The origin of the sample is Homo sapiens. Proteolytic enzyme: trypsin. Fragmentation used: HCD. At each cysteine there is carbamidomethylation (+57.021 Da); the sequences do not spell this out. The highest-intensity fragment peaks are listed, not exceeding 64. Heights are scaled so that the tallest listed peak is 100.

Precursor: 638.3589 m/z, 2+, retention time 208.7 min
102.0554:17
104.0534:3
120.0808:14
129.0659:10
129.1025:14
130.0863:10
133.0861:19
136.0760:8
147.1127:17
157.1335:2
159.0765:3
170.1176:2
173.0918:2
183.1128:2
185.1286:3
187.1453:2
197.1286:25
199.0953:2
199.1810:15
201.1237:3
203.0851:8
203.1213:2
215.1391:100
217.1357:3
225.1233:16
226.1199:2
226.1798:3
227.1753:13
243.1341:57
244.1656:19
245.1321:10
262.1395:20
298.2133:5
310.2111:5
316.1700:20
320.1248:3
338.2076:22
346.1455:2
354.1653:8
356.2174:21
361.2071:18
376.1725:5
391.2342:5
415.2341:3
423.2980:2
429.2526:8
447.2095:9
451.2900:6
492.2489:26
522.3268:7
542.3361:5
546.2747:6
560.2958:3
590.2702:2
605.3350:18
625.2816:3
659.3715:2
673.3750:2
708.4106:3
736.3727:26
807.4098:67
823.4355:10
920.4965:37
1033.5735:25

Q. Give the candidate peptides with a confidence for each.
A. EILLAMLMVDK (0.99)

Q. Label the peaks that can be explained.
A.
| m/z | ion |
|---|---|
| 102.0554 | a1+ |
| 104.0534 | imm. M |
| 129.1025 | y1-H2O+ |
| 130.0863 | y1-NH3+ |
| 147.1127 | y1+ |
| 157.1335 | LA-CO internal |
| 185.1286 | LA internal |
| 199.1810 | IL-CO internal |
| 203.0851 | AM internal |
| 215.1391 | a2+ |
| 217.1357 | ML-CO internal |
| 225.1233 | b2-H2O+ |
| 227.1753 | IL internal |
| 243.1341 | b2+ |
| 245.1321 | ML internal |
| 262.1395 | y2+ |
| 298.2133 | LLA internal |
| 316.1700 | LAM internal |
| 338.2076 | b3-H2O+ |
| 346.1455 | MVD internal |
| 356.2174 | b3+ |
| 361.2071 | y3+ |
| 376.1725 | MLM internal |
| 429.2526 | LLAM internal |
| 447.2095 | AMLM internal |
| 451.2900 | b4-H2O+ |
| 492.2489 | y4+ |
| 522.3268 | b5-H2O+ |
| 605.3350 | y5+ |
| 736.3727 | y6+ |
| 807.4098 | y7+ |
| 920.4965 | y8+ |
| 1033.5735 | y9+ |

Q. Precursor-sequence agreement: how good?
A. By calculation the m/z is 638.3562, which means an error of +4.3 ppm.